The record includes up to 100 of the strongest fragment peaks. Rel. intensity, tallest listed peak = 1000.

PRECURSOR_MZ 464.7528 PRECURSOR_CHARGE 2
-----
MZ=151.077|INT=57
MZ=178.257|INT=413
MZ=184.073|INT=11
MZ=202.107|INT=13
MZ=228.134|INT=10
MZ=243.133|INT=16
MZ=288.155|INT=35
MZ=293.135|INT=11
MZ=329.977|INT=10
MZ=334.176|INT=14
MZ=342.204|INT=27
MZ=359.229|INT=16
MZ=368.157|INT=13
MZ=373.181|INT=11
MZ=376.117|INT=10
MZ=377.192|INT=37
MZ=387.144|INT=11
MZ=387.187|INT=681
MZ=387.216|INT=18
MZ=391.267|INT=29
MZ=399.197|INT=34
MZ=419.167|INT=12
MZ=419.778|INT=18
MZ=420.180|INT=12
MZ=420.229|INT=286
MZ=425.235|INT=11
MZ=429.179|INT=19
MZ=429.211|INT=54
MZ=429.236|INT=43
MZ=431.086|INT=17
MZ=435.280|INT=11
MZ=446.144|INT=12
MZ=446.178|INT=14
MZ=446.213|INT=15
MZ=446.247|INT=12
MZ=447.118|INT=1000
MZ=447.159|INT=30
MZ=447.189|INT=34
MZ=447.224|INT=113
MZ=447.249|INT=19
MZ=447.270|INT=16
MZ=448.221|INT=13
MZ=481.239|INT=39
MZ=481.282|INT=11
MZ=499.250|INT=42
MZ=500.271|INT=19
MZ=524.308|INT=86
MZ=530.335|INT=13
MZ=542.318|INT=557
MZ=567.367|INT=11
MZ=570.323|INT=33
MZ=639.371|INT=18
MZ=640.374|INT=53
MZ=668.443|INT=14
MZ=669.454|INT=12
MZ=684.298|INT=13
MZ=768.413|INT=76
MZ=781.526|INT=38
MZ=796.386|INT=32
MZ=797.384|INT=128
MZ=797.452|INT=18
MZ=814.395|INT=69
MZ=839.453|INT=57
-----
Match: IEVSLPEAA
P(correct): 99%
Other candidates: none
Modified residues: none
Monoisotopic mass: 927.4913 Da
Error: -0.3 ppm
Organism: Homo sapiens
Order not shown by the fragments: I1-E2
Peak annotations:
243.13 → b2
342.20 → b3
387.19 → y4
429.24 → b4
500.27 → y5
524.31 → b5-H2O
542.32 → b5
639.37 → b6
768.41 → b7
839.45 → b8

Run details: The material is from Homo sapiens. Recorded for this sample: material: brain tumor tissue; clinical group: medulloblastoma; extract: HLA class I immunoprecipitation (W6/32). Proteolytic digestion was not part of the sample preparation. Which instrument and fragmentation? Orbitrap Fusion Lumos and CID.